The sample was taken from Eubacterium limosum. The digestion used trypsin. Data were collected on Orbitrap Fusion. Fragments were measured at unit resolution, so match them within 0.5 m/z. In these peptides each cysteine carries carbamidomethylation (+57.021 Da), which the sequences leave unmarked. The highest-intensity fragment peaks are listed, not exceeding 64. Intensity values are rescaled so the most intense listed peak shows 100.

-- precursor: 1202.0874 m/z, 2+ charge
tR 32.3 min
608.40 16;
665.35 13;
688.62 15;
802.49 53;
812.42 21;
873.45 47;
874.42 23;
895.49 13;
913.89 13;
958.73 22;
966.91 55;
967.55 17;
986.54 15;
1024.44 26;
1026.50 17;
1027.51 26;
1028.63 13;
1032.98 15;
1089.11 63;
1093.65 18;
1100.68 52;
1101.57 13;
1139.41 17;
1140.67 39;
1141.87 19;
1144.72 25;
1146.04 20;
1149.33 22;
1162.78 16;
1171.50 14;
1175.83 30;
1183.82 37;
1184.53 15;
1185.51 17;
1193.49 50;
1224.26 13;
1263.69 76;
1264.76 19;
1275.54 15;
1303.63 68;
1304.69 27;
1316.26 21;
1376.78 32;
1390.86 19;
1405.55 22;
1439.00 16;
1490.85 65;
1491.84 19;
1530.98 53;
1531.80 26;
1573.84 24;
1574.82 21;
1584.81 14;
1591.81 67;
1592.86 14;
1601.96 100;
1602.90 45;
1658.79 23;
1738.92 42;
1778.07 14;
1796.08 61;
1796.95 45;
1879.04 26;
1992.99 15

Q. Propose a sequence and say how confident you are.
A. ILEDHGFTNLYNLAGGYNTYK, probability 99%

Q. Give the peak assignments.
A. 802.49 y7, 873.45 y8, 986.54 y9, 1100.68 y10, 1263.69 y11, 1376.78 y12, 1490.85 y13, 1591.81 y14, 1738.92 y15, 1796.08 y16, 966.91 y17²⁺, 1089.11 y19²⁺, 608.40 b5, 665.35 b6, 812.42 b7, 1027.51 b9, 1140.67 b10, 1303.63 b11, 1530.98 b13, 1601.96 b14, 1658.79 b15, 1879.04 b17, 1992.99 b18, 895.49 b8-H2O, 1584.81 b14-NH3, 1573.84 y14-H2O or a14, 1193.49 prec-H2O²⁺, 874.42 y8 isotope, 1028.63 b9 isotope, 1101.57 y10 isotope, 1141.87 b10 isotope, 1264.76 y11 isotope, 1304.69 b11 isotope, 1491.84 y13 isotope, 1531.80 b13 isotope, 1592.86 y14 isotope, 1602.90 b14 isotope, 1796.95 y16 isotope

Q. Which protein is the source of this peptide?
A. Pyridine nucleotide-disulfide oxidoreductase (B2M23_01280, A0AAC9QRD9), residues 533 to 553 (shared; other genes: 2).

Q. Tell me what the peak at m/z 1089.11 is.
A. The ion at m/z 1089.11 is y19²⁺, corresponding to the last 19 residues (EDHGFTNLYNLAGGYNTYK), charge 2+.

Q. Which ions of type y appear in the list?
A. y7, y8, y9, y10, y11, y12, y13, y14, y15, y16, y17 and y19.